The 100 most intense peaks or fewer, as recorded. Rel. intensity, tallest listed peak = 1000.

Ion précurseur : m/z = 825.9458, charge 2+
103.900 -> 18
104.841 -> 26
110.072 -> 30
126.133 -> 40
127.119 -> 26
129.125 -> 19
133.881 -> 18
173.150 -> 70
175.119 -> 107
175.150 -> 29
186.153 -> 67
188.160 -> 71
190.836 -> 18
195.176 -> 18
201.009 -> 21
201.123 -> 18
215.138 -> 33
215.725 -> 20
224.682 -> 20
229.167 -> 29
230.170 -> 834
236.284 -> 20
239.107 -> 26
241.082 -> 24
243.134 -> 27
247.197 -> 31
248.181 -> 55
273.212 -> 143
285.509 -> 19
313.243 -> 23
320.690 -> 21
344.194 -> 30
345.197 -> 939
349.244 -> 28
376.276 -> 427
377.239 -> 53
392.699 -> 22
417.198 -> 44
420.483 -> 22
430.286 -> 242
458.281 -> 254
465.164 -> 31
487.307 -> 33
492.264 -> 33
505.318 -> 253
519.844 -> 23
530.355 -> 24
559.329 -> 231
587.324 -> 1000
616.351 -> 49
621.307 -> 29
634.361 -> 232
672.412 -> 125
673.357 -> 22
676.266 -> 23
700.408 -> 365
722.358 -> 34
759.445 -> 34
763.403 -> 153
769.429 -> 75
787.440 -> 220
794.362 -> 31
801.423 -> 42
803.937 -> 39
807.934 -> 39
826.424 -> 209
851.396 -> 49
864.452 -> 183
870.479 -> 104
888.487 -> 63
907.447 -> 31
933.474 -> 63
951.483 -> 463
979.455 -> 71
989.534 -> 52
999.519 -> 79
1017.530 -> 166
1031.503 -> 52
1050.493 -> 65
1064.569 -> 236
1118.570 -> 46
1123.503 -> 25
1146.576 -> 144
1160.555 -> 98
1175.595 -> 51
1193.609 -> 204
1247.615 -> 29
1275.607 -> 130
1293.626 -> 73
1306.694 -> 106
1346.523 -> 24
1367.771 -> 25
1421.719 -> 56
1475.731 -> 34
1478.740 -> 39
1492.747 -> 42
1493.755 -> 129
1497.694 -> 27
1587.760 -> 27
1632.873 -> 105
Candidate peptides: {"(+229.16)-DIEISTEEEK(+229.16)": "very high, 99%"}
PTMs: a TMT 6/10/11-plex tag on the N-terminus and a TMT 6/10/11-plex tag on K10 | Mass error: +0.3 ppm | Share of listed intensity explained: 74% | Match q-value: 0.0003 | Protein match: La-related protein 7 (LARP7, Q4G0J3) | Protein positions: 333-342 | Order taken from the database: none
Assigned peaks:
376.276 → y1
505.318 → y2
634.361 → y3
763.403 → y4
864.452 → y5
951.483 → y6
1064.569 → y7
1193.609 → y8
1306.694 → y9
345.197 → b1
458.281 → b2
587.324 → b3
700.408 → b4
787.440 → b5
888.487 → b6
1017.530 → b7
1146.576 → b8
1275.607 → b9
487.307 → y2-H2O
616.351 → y3-H2O
933.474 → y6-H2O
1175.595 → y8-H2O
769.429 → b5-H2O
870.479 → b6-H2O
999.519 → b7-H2O
430.286 → a2
559.329 → a3
672.412 → a4
759.445 → a5
989.534 → a7
1118.570 → a8
1247.615 → a9
201.123 → int IS
215.138 → int IE-CO
243.134 → int IE
230.170 → intact tag
126.133 → reporter ion
127.119 → reporter ion
129.125 → reporter ion

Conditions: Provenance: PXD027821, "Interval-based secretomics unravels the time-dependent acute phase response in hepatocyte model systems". Taxonomy: Homo sapiens. Recorded for this sample: material: secretome (cell culture supernatant). The peptides result from digestion with trypsin. Analysis was carried out on Q Exactive.